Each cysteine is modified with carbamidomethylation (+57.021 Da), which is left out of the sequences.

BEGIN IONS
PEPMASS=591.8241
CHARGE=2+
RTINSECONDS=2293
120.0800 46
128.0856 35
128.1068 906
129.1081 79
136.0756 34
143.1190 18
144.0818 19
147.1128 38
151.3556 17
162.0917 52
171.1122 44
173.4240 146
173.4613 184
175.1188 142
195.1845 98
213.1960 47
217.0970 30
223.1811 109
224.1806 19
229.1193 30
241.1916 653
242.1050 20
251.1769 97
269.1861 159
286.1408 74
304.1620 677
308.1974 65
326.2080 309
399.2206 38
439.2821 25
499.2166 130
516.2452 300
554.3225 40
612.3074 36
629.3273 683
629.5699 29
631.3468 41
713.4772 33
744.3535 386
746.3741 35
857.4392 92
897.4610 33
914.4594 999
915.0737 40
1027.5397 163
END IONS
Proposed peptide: [Acetyl]-LLGLDLPDER - more likely than not, 80%
Observed mass: 1181.634 Da
Matched peaks: a1+ at 128.1068, int LG-CO at 143.1190, int LG at 171.1122, y1+ at 175.1188, int LD at 229.1193, a2+ at 241.1916, b2-H2O+ at 251.1769, b2+ at 269.1861, int GLD at 286.1408, y2+ at 304.1620, b3-H2O+ at 308.1974, b3+ at 326.2080, y4-NH3+ at 499.2166, y4+ at 516.2452, b5+ at 554.3225, y5+ at 629.3273, y6+ at 744.3535, y7+ at 857.4392, y8+ at 914.4594, y9+ at 1027.5397

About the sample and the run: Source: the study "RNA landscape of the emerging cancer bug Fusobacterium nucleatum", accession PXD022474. Sample organism: Fusobacterium nucleatum subsp. nucleatum ATCC 23726. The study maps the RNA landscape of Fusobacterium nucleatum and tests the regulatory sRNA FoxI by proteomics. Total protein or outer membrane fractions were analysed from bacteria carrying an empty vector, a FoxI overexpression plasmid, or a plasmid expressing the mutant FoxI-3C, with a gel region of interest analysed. Sample details: strain: ATCC 23726. Cleavage enzyme: trypsin. Mass spectrometer Orbitrap Fusion, fragmentation HCD.